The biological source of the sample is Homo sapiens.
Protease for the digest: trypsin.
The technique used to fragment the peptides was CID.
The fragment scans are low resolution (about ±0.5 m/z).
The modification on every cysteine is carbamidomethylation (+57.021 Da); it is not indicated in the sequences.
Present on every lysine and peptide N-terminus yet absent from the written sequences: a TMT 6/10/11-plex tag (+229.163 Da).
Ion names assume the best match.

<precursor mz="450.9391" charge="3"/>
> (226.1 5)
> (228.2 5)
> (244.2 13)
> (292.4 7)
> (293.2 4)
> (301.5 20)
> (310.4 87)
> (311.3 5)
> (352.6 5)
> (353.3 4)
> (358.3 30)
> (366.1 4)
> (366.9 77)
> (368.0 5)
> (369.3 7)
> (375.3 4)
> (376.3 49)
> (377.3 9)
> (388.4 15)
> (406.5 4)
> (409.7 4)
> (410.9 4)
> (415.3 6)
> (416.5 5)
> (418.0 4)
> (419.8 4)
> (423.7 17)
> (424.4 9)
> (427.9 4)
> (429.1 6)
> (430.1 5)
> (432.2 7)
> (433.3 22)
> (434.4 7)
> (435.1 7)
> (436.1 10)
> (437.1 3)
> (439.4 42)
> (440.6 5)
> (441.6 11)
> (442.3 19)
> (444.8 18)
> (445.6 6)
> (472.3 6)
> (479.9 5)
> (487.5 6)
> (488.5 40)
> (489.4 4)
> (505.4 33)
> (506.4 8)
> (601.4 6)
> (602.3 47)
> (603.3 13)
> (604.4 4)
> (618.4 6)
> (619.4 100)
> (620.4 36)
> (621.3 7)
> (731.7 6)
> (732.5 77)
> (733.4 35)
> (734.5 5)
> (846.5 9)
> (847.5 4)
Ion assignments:
* 310.4 = y3++ or b3++
* 366.9 = y4++ or b4++
* 376.3 = y1+
* 377.3 = y1+ 13C
* 423.7 = b5++
* 472.3 = b2+
* 488.5 = b6++
* 505.4 = y2+
* 506.4 = y2+ 13C
* 619.4 = y3+ or b3+
* 732.5 = y4+ or b4+
* 846.5 = b5+
* 847.5 = b5+ 13C
Candidate: IEFINEK (prob. 99%)
Modifications: only the fixed ones; Formula: C57[13C]8H105N11[15N]2O17; Theoretical neutral mass: 1349.7960 Da; Error: -0.4 ppm; Bonds covered: 3 of 6; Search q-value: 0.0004; Observed mass: 1349.795 Da; Order taken from the database: I1-E2, F3-N5